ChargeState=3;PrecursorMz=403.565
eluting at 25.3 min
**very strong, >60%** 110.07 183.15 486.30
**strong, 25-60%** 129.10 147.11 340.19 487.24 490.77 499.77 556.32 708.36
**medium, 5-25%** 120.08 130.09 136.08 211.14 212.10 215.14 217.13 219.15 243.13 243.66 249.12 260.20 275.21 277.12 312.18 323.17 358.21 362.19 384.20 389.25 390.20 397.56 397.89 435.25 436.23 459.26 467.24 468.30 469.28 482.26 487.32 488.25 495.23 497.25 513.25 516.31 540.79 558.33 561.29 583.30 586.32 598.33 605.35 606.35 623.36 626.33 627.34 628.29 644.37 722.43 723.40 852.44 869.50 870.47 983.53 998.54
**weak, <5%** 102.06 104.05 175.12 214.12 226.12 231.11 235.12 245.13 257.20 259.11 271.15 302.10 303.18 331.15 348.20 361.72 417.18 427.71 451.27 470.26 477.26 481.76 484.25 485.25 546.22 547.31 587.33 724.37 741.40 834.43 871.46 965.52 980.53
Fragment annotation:
147.11 → y1
275.21 → y2
389.25 → y3
486.30 → y4
243.66 → y4^2
623.36 → y5
312.18 → y5^2
722.43 → y6
361.72 → y6^2
869.50 → y7
435.25 → y7^2
998.54 → y8
499.77 → y8^2
556.32 → y9^2
211.14 → b2
586.32 → b5
362.19 → b6^2
129.10 → y1-H2O
130.09 → y1-NH3
257.20 → y2-H2O
469.28 → y4-NH3
980.53 → y8-H2O
490.77 → y8-H2O^2
547.31 → y9-H2O^2
183.15 → a2
558.33 → a5
397.56 → precursor-H2O^3
212.10 → int(PN)
215.14 → int(IE-CO)
235.12 → int(HP)
243.13 → int(IE)
249.12 → int(EF-CO)
259.11 → int(EF-H2O)
277.12 → int(EF)
384.20 → int(FVH)
390.20 → int(IEF)
477.26 → int(HPNK)
513.25 → int(EFVH)
102.06 → immonium E
110.07 → immonium H
120.08 → immonium F
397.89 → precursor-H2O^3 M+1
Candidate: PIEFVHPNKK
Estimated confidence: 0.99
Modifications: none
Formula: C57H89N15O14
Theoretical neutral mass: 1207.6713 Da
Explained intensity: 64%
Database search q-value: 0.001
Species: Akkermansia muciniphila

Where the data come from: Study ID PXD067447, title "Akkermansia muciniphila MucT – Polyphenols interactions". Sample origin: Akkermansia muciniphila ATCC BAA-835. Cell pellets lysed by sonication in Tris buffer, proteins reduced, alkylated and trypsin digested; peptides analysed by nanoLC-MS/MS on an nLC1000 with an Orbitrap Exploris 480. Digestion: trypsin. Fragmentation: HCD; instrument: Orbitrap Exploris 480.